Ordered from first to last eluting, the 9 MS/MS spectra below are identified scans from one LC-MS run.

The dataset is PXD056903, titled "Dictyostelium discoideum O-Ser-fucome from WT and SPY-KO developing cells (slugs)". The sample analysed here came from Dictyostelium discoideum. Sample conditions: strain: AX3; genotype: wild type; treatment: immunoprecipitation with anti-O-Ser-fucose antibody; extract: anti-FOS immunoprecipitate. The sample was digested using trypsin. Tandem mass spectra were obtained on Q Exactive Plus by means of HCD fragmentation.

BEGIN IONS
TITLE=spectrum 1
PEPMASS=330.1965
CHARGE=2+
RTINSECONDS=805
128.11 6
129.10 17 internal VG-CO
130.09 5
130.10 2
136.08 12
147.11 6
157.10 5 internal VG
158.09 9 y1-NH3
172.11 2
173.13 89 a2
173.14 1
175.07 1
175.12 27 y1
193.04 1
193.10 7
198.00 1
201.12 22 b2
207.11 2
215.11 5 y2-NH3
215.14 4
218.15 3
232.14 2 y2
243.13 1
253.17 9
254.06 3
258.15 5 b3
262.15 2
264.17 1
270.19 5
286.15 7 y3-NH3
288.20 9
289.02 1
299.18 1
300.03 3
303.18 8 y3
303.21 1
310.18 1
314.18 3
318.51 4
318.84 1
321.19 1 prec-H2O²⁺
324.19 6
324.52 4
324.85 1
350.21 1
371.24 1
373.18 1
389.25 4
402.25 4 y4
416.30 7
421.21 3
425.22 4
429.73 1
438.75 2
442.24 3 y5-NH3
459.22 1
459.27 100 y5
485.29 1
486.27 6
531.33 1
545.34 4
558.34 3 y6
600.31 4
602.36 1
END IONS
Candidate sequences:
1) TVGVAGR 99%
Chemical formula: C27H50N10O9
Calculated mass: 658.3762 Da
Source protein: Small ribosomal subunit protein uS13 (rps18, Q869U7)
Protein's organism: Dictyostelium discoideum
Observed mass: 658.378 Da
Order not shown by the fragments: none
Likely interfering peptide: LRTDNTIR/3 at m/z 330.19, with 270.19 b2, 288.20 y2, 371.24 b3, 389.25 y3, 486.27 b4, 600.31 b5

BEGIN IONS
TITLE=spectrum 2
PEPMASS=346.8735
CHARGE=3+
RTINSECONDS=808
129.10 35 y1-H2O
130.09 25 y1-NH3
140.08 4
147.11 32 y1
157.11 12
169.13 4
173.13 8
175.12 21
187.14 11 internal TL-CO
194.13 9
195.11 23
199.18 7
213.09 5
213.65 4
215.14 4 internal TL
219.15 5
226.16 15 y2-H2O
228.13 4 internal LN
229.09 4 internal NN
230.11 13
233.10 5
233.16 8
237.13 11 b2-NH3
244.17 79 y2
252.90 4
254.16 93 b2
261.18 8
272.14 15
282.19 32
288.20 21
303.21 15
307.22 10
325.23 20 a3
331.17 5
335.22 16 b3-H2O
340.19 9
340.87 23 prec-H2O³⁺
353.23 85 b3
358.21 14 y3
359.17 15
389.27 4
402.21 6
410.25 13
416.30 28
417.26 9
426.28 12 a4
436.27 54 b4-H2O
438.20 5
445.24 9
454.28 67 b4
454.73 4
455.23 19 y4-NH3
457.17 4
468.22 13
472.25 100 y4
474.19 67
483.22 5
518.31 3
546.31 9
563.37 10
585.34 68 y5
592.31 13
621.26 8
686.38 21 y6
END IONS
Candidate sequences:
1) RPVTLNNPK 99%
Chemical formula: C45H79N15O13
Calculated mass: 1037.5982 Da
Source protein: Large ribosomal subunit protein uL23 (rpl23a, Q54BQ3)
Protein's organism: Dictyostelium discoideum
Observed mass: 1037.599 Da
Order not shown by the fragments: R1-P2
Likely interfering peptide: RDSDFIRK/3 at m/z 346.19, with 272.14 b2, 303.21 y2, 359.17 b3, 416.30 y3, 474.19 b4, 563.37 y4, 621.26 b5

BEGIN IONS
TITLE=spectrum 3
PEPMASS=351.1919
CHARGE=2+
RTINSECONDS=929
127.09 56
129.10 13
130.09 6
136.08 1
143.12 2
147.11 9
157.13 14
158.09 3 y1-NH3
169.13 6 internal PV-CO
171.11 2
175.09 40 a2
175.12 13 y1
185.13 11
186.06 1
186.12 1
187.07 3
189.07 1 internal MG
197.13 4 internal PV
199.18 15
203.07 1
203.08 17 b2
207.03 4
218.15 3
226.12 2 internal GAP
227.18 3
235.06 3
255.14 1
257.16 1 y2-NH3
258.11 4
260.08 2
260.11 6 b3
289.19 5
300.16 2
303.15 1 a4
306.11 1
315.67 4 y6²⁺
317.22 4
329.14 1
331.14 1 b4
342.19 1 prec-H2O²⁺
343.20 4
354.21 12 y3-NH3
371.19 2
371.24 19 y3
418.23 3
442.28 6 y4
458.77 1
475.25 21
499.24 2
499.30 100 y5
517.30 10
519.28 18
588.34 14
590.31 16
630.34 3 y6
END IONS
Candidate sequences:
1) AMGAPVR 98%
Chemical formula: C29H52N10O8S
Calculated mass: 700.3690 Da
Source protein: Large ribosomal subunit protein eL33 (rpl35a, Q55BN7)
Protein's organism: Dictyostelium discoideum
Observed mass: 700.369 Da
Order not shown by the fragments: P5-V6
Likely interfering peptide: LIGEAAK/2 at m/z 351.21, with 147.11 y1, 218.15 y2, 227.18 b2, 289.19 y3, 418.23 y4, 475.25 y5, 588.34 y6

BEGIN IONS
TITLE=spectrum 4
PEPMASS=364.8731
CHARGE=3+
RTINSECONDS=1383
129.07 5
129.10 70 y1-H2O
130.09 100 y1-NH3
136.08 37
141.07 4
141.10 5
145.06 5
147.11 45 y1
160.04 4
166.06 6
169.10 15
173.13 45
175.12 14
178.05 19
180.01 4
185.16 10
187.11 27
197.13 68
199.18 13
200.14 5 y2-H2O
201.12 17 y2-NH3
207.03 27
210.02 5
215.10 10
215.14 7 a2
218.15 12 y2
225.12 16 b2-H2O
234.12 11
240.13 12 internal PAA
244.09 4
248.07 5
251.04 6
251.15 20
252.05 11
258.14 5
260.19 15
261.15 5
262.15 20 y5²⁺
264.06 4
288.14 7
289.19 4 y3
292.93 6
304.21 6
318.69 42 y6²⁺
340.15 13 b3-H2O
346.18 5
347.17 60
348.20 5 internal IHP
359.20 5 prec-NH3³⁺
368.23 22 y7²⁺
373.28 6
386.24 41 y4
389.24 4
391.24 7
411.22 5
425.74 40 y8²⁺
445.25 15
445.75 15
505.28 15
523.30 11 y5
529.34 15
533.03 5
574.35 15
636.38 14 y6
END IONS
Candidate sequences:
1) ELDVIHPAAK 99%
Chemical formula: C49H81N13O15
Calculated mass: 1091.5975 Da
Source protein: T-complex protein 1 subunit theta (cct8, Q552J0)
Protein's organism: Dictyostelium discoideum
Observed mass: 1091.597 Da
Order not shown by the fragments: E1-L2

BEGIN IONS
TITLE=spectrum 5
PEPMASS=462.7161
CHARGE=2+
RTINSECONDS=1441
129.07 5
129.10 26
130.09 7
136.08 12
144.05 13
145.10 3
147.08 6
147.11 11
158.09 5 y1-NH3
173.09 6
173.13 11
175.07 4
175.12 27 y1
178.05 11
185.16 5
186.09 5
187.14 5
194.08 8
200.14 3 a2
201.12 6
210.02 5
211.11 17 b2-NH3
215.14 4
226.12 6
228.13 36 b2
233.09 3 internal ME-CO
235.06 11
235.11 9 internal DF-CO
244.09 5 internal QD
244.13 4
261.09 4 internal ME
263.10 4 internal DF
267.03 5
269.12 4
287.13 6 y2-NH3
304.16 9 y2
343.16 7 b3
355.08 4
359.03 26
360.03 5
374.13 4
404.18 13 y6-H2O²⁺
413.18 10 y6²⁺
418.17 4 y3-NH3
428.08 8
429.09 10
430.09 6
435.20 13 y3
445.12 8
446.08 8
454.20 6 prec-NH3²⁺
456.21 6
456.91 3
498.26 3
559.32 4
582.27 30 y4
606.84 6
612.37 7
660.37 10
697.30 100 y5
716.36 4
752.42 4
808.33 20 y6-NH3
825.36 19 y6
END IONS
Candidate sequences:
1) VQDFMER 99%
Chemical formula: C39H61N11O13S
Calculated mass: 923.4171 Da
Source protein: Small ribosomal subunit protein uS4 (rps9, P14132)
Protein's organism: Dictyostelium discoideum
Observed mass: 923.418 Da
Order not shown by the fragments: none

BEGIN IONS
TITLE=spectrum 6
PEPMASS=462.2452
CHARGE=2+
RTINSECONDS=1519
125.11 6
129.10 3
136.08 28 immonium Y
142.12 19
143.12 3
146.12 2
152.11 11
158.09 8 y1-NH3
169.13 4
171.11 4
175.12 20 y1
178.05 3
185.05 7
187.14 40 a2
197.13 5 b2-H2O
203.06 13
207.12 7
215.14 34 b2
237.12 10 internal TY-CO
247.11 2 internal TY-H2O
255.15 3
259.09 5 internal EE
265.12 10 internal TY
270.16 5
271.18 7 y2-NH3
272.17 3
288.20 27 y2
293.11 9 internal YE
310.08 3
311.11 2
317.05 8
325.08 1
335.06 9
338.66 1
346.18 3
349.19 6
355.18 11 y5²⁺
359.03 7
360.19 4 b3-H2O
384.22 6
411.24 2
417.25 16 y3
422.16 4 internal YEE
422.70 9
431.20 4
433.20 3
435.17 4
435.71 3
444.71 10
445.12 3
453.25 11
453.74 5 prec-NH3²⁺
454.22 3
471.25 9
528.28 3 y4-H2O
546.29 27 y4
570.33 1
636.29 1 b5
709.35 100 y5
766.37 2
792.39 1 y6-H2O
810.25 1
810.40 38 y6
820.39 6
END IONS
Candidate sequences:
1) LTYEEIR 99%
Chemical formula: C41H66N10O14
Calculated mass: 922.4760 Da
Source protein: Calcium-binding EF-hand domain-containing protein (DDB_G0279681, Q1ZXH5)
Protein's organism: Dictyostelium discoideum
Observed mass: 922.476 Da
Order not shown by the fragments: none

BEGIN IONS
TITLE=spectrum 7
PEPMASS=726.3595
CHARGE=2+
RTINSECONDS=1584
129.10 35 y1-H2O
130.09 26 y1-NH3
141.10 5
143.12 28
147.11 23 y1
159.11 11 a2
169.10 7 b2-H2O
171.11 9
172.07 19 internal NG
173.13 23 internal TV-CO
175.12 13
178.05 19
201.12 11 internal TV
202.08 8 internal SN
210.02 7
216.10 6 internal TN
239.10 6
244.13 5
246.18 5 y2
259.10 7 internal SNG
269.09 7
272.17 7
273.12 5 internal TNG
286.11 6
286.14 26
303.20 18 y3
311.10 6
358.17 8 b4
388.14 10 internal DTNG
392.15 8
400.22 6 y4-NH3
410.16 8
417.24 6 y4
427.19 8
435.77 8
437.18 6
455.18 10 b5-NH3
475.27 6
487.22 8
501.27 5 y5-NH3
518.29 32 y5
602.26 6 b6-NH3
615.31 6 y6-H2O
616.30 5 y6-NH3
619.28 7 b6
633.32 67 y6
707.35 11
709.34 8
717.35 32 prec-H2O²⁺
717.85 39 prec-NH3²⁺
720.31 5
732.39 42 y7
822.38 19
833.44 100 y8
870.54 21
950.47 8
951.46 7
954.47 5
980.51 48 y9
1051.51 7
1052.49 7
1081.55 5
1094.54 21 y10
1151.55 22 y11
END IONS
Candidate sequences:
1) VSNGNFTVDTNGVK 99%
Chemical formula: C61H98N18O23
Calculated mass: 1450.7052 Da
Source protein: Mitochondrial outer membrane protein porin (porA, Q01501)
Protein's organism: Dictyostelium discoideum
Observed mass: 1450.704 Da
Order not shown by the fragments: V1-N3

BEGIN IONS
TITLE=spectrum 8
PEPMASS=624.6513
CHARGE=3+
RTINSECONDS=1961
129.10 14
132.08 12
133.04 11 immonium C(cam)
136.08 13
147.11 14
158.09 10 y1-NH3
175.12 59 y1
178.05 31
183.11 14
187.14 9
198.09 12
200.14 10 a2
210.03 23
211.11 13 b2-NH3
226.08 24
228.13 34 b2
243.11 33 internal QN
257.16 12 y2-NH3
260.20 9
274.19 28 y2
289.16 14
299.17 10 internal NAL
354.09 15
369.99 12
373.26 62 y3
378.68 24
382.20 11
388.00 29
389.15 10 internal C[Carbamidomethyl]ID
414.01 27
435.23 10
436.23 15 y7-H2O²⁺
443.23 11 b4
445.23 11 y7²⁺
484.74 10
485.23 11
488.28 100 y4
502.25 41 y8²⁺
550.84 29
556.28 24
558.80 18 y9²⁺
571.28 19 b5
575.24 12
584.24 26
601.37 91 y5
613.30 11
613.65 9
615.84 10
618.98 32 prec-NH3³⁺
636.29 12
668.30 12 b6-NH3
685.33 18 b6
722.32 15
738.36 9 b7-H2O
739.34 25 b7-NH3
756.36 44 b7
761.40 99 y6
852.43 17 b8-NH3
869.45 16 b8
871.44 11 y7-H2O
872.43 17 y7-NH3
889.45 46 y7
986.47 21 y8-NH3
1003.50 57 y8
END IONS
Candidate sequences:
1) LNSQQNALNQC[Carbamidomethyl]IDVVR 99%
Chemical formula: C76H130N26O27S
Calculated mass: 1870.9319 Da
Source protein: Nuclear pore protein (nup62, Q86IX4)
Protein's organism: Dictyostelium discoideum
Observed mass: 1870.932 Da
Order not shown by the fragments: L1-N2, S3-Q4

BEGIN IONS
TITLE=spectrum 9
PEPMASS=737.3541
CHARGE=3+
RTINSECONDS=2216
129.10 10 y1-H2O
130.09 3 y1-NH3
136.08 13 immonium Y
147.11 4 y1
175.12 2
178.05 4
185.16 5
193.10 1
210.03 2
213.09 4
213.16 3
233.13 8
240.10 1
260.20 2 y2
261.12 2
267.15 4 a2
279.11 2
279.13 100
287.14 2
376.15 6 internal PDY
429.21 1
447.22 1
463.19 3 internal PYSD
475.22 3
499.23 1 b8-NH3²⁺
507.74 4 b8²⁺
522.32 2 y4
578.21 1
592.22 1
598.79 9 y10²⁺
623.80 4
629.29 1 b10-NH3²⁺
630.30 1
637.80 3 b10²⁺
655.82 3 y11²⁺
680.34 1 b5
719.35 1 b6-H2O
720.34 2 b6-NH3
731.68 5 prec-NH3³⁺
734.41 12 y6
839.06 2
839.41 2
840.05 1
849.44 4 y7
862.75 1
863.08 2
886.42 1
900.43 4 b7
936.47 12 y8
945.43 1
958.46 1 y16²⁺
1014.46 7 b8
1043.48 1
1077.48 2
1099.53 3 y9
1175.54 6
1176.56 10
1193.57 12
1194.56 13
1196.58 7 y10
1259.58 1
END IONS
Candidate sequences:
1) FFKEQGYNPYSDPDYVLK 99%
Chemical formula: C105H144N22O31
Calculated mass: 2209.0368 Da
Source protein: Calcium-binding protein G (cbpG, Q54QT8)
Protein's organism: Dictyostelium discoideum
Observed mass: 2209.040 Da
Order not shown by the fragments: K3-Q5, G6-Y7, P13-D14, Y15-V16